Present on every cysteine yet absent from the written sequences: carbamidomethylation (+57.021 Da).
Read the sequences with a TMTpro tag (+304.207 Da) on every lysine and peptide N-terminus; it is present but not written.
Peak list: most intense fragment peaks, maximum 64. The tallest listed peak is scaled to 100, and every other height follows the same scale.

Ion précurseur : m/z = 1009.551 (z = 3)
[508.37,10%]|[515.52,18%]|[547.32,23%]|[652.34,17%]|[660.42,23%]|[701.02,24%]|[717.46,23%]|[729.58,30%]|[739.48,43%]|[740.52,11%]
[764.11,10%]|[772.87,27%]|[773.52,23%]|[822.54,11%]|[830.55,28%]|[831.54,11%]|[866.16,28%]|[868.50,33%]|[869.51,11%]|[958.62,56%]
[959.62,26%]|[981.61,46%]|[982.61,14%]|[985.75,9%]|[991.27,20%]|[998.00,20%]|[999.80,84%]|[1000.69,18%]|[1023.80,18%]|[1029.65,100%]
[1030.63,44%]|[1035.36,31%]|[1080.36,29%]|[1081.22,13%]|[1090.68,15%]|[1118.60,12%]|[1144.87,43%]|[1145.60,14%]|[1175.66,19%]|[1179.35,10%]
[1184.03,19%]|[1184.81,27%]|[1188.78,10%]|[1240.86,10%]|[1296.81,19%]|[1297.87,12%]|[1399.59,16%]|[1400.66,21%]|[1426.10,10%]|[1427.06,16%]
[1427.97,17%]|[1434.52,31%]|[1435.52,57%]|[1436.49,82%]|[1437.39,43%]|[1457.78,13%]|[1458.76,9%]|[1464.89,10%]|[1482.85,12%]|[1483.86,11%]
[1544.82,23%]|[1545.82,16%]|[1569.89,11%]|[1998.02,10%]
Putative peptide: GGQIGLQAPGLSVSGPQGHLESGSGK
Confidence: 99%
Mods: only the fixed ones | Chemical formula: C118[13C]14H218N34[15N]4O42 | Monoisotopic mass: 3025.6442 Da | Share of listed intensity explained: 71% | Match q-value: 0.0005 | Source protein: Neuroblast differentiation-associated protein AHNAK (AHNAK, Q09666) | Position in protein: 5630-5655 | Observed mass: 3025.631 Da | Order taken from the database: G1-Q3, P9-L11, P16-Q17, G23-S24, G25-K26
Ion assignments: 508.37 [y2+] | 547.32 [b3+] | 652.34 [y4+] | 660.42 [b4+] | 701.02 [y11++] | 717.46 [b5+] | 729.58 [y12++] | 739.48 [y5+] | 740.52 [y5+ iso1] | 764.11 [y13-H2O++] | 772.87 [y13++] | 822.54 [y14++] | 830.55 [b6+] | 831.54 [b6+ iso1] | 866.16 [y15++] | 868.50 [y6+] | 869.51 [y6+ iso1] | 958.62 [b7+] | 959.62 [b7+ iso1] | 981.61 [y7+] | 982.61 [y7+ iso1] | 999.80 [y18++] | 1023.80 [b19++] | 1029.65 [b8+] | 1030.63 [b8+ iso1] | 1035.36 [y19++] | 1080.36 [b20++] | 1118.60 [y8+] | 1144.87 [b21++] | 1175.66 [y9+] | 1179.35 [b22-H2O++] | 1184.03 [y22++] | 1240.86 [y23++] | 1296.81 [b11+] | 1297.87 [b11+ iso1] | 1400.66 [y11+] | 1457.78 [y12+] | 1458.76 [y12+ iso1] | 1464.89 [b13-H2O+] | 1482.85 [b13+] | 1483.86 [b13+ iso1] | 1544.82 [y13+] | 1545.82 [y13+ iso1] | 1569.89 [b14+] | 1998.02 [y18+]

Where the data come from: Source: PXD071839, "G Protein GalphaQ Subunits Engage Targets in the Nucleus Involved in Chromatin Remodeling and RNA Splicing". Sample species: Homo sapiens. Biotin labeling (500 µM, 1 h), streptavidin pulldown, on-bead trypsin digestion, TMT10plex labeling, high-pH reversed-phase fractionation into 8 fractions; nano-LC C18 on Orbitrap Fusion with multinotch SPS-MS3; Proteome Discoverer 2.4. Sample details: strain: HEK293A; material: cells; extract: streptavidin pulldown of biotinylated proteins; multiplexed conditions: Galphaq(Q209L)-TurboID, Galphaq(wild type)-TurboID, TurboID-CaaX control. The protease used was trypsin. Precursors were fragmented using CID; instrument: Orbitrap Fusion. Fragment tolerance: 0.5 m/z.